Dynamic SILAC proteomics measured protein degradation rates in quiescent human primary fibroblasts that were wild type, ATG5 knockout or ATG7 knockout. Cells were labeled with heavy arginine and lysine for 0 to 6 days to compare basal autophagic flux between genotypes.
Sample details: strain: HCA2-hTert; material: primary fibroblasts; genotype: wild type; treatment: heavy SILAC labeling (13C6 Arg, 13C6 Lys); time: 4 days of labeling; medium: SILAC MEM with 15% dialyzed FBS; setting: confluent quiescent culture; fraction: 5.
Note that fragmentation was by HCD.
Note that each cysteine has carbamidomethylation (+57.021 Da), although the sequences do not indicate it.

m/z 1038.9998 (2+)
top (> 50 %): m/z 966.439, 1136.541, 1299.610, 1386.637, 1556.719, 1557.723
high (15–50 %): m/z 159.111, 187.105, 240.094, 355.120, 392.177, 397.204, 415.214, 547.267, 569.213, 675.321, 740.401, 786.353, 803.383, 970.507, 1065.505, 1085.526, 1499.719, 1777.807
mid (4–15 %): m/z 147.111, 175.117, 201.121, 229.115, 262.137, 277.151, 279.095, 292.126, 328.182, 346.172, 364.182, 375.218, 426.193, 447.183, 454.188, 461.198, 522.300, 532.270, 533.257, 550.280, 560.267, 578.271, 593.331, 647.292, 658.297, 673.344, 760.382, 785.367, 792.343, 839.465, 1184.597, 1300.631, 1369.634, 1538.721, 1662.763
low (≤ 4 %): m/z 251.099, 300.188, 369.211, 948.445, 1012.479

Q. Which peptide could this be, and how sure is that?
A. {"SVLDYLSYAVYQQGDLDK": "99%"}

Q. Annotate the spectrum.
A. y1+ at 147.111, a2+ at 159.111, b2+ at 187.105, LS internal at 201.121, LD internal at 229.115, SY internal at 251.099, y2+ at 262.137, YL internal at 277.151, DY internal at 279.095, YQ internal at 292.126, b3+ at 300.188, VLD internal at 328.182, YLS-H2O internal at 346.172, YLS internal at 364.182, y3+ at 375.218, LDY internal at 392.177, b4-H2O+ at 397.204, b4+ at 415.214, y9++ at 533.257, y5+ at 547.267, a5+ at 550.280, b5-H2O+ at 560.267, b5+ at 578.271, y6-NH3+ at 658.297, b6-H2O+ at 673.344, y6+ at 675.321, b7-H2O+ at 760.382, y7-H2O+ at 785.367, y7-NH3+ at 786.353, y7+ at 803.383, y8+ at 966.439, b9+ at 1012.479, y9+ at 1065.505, y10+ at 1136.541, y11+ at 1299.610, y12+ at 1386.637, y13+ at 1499.719, y15+ at 1777.807

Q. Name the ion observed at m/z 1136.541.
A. That peak, m/z 1136.541, is y10+: the last 10 residues (AVYQQGDLDK), charge 1+.

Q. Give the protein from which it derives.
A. Prolyl 4-hydroxylase subunit alpha-1 (P4HA1, P13674), residues 206 to 223.

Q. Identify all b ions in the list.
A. b2, b3, b4, b5 and b9.